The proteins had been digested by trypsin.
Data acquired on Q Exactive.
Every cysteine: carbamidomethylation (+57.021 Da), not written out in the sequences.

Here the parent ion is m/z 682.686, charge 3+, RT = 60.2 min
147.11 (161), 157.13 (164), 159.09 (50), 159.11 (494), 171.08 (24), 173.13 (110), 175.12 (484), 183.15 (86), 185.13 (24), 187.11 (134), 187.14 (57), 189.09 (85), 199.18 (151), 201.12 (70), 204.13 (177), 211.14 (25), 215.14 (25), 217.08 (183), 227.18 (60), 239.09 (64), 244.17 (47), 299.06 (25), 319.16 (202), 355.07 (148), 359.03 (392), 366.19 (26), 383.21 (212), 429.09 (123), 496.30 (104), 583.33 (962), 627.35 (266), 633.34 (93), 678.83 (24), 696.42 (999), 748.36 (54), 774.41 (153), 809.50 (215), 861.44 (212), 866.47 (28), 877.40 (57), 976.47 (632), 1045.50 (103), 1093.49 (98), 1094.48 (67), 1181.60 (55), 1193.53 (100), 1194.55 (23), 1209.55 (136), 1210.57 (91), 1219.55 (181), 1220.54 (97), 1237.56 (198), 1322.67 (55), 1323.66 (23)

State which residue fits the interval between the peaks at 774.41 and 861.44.
Peak-to-peak difference 87.03; matches serine (S), residue mass 87.03.

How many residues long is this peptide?
17 residues long.

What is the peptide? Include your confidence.
IIREDFSDCTIISIAHR (prob. 0.99)

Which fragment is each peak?
157.13	internal IA-CO
173.13	internal IS-CO
175.12	y1
185.13	internal IA
187.14	internal TI-CO
199.18	a2
201.12	internal IS
215.14	internal TI
227.18	b2
366.19	y3-NH3
383.21	y3
496.30	y4
583.33	y5
627.35	b5
696.42	y6
774.41	b6
809.50	y7
861.44	b7
976.47	b8
1209.55	a10
1219.55	b10-H2O
1220.54	b10-NH3
1237.56	b10

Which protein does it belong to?
ABC transporter C family member 14 (ABCC14, Q9LZJ5), residues 1475 to 1491 (other genes whose proteins hold it: 4).

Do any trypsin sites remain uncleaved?
1 altogether: after R3.

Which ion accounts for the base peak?
m/z: 696.42 | Ion: y6 | Description: the last 6 residues (ISIAHR), charge 1+